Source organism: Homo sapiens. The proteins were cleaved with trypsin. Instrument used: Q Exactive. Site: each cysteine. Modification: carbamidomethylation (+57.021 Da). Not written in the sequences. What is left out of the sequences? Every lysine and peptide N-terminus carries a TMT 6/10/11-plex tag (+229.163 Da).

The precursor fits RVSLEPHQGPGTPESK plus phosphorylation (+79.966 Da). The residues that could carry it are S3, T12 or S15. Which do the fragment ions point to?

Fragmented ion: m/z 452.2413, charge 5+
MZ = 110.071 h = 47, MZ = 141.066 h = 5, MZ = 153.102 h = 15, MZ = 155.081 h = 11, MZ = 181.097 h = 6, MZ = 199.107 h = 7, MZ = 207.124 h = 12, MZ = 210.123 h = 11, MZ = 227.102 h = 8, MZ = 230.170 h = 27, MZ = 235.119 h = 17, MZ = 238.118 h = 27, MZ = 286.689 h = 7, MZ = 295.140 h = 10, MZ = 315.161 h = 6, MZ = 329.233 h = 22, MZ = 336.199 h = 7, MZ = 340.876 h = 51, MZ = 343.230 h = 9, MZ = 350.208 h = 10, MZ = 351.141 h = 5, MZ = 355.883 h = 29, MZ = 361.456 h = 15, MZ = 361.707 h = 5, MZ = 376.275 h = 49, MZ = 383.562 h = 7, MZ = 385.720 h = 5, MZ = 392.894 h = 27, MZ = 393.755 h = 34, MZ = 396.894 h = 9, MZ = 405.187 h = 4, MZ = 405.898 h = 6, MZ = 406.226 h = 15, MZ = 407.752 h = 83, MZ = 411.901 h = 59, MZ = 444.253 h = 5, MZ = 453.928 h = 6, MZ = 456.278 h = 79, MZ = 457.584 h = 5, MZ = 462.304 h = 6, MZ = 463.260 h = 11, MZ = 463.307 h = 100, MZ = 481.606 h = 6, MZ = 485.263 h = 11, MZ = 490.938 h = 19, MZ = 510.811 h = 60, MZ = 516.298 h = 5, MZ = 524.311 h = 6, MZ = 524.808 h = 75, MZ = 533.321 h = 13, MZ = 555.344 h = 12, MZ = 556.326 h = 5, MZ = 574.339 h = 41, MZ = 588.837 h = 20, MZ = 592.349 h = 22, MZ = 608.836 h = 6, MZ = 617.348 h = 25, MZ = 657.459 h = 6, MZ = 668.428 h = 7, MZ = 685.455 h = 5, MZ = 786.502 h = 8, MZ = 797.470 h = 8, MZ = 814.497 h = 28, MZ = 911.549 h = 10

y2 at 463.307 and y3 at 592.349 can be explained by T12 but not by S15. Ion(s) b5 2+ at 407.752, b6 2+ at 456.278 and b7 2+ at 524.808: match for T12, no match for S3. The modified site is T12, giving RVSLEPHQGPGT[Phospho]PESK.

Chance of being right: 0.98
Fragment annotation: {"y2": 463.31, "b5 2+": 407.75, "b6 2+": 456.28, "b7 2+": 524.81, "b9 3+": 411.90, "y1": 376.28, "immonium H": 110.07, "y3-H2O": 574.34, "b5": 814.50, "tag ion": 230.17, "b8 3+": 392.89, "b9 2+": 617.35, "y3": 592.35, "b8 2+": 588.84, "internal PH": 235.12, "internal PH-CO": 207.12, "b3-NH3": 555.34, "b11 3+": 463.26, "internal GP": 155.08, "b6": 911.55, "b7 3+": 350.21, "b4 2+": 343.23, "b5-NH3": 797.47, "internal EP": 227.10, "a5": 786.50, "b3 2+": 286.69, "b4-NH3": 668.43, "y4-H2O 2+": 336.20, "internal EP-CO": 199.11, "b9-NH3 2+": 608.84, "a4": 657.46, "b7-NH3 2+": 516.30, "b10 3+": 444.25, "b4": 685.46}